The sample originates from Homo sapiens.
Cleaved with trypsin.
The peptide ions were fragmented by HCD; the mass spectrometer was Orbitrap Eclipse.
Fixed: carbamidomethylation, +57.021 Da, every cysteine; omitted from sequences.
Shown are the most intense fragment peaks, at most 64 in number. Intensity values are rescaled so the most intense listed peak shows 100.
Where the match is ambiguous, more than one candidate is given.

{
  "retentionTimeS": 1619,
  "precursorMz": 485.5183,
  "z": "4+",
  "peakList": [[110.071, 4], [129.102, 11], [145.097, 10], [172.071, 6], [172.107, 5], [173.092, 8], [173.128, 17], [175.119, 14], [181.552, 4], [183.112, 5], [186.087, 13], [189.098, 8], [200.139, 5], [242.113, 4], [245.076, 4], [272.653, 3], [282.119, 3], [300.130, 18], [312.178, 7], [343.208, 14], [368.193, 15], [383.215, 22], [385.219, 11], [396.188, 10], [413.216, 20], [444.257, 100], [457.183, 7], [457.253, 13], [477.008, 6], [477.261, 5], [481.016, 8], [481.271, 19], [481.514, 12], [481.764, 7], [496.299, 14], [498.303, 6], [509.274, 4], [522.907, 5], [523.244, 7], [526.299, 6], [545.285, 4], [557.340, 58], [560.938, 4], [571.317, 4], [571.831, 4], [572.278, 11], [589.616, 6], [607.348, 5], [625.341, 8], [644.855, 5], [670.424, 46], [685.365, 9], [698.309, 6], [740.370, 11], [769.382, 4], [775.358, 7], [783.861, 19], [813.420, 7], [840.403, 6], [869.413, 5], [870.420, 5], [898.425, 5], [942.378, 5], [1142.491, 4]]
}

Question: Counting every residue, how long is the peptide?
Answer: 17 amino acid residues.

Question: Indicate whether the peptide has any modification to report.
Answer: None to report.

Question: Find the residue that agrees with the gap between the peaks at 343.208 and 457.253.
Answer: Peak-to-peak difference 114.045; matches asparagine (N), residue mass 114.043.

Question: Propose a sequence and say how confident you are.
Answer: QVSKHAFSLKQLDNPAR, very high

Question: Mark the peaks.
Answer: y1 at 175.119, y3 at 343.208, y3^2 at 172.107, y4 at 457.253, y5 at 572.278, y6 at 685.365, y7 at 813.420, y10^2 at 571.317, y11^2 at 644.855, a2 at 200.139, p-H2O^4 at 481.016, imm H at 110.071
Looks chimeric with: GGGQIIPTAR [z=2] - b3 at 172.071, b4 at 300.130, b5 at 413.216, y4 at 444.257, b6 at 526.299, y5 at 557.340, y6 at 670.424